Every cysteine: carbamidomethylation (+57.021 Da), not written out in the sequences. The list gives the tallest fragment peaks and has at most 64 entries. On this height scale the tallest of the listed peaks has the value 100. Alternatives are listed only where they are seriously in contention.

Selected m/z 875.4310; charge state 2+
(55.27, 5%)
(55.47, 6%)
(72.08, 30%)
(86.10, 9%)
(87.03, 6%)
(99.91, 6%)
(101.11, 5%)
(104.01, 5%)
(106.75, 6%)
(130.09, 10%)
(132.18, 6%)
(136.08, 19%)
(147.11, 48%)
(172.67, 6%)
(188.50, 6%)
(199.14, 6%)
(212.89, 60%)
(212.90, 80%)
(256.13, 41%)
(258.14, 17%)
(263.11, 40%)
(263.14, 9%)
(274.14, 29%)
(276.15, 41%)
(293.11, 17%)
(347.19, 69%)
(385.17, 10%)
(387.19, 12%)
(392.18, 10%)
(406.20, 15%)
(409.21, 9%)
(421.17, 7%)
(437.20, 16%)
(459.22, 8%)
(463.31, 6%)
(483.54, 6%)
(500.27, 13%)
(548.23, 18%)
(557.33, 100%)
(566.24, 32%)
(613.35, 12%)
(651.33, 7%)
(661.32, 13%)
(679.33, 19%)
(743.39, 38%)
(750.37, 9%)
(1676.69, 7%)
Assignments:
ion	m/z
y1	147.11
y2	276.15
y3	347.19
y5	557.33
y7	743.39
b3	274.14
b4	437.20
b5	566.24
b6	679.33
b7	750.37
y1-NH3	130.09
y2-H2O	258.14
b3-H2O	256.13
b5-H2O	548.23
b6-H2O	661.32
a4	409.21
a6	651.33
int(VY)	263.14
int(YE)	293.11
int(VYE)	392.18
int(YEL)	406.20
immonium V	72.08
immonium L/I	86.10
immonium Y	136.08
Ranked matches:
1. SSVYELAEQGEPIAEK, 99%
PTMs: none | Molecular formula: C76H120N18O29 | Monoisotopic mass: 1748.8469 Da | Backbone bonds with an ion: 10 of 15 | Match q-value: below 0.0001 | Source protein: MARVEL domain-containing protein (CNAG_01761, J9VZA0) | Position in protein: 182-197 | Observed mass: 1748.847 Da

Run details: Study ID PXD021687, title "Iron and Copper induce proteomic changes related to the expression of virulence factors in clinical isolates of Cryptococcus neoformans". Species of origin: Cryptococcus neoformans VNI. Conditions of this sample: strain: clinical isolate 2807 (VNI); material: cytoplasmic protein extract of yeast cells; medium: minimal medium. Enzyme: trypsin. For these measurements the instrument was Q Exactive HF.